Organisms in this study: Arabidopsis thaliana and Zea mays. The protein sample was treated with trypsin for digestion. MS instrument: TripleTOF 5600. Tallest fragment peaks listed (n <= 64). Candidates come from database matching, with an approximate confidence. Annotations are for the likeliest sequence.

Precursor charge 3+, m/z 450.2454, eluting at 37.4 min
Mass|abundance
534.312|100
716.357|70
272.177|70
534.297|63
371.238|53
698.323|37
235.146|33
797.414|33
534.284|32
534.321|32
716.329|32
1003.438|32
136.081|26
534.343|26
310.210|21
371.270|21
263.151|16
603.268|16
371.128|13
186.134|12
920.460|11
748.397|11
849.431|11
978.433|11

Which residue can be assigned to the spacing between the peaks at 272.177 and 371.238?
Peak-to-peak difference 99.061; matches valine (V), residue mass 99.068.

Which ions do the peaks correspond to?
y2 +PR	272.177
y3 +V	371.238
y4 +Y	534.297
y6 +DV	748.397
y8 +DG	920.460
b7	716.357
b3-H2O	310.210
b7-H2O	698.323
b8-H2O	797.414

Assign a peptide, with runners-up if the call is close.
LTLTDGDVYVPR
Certainty: 99%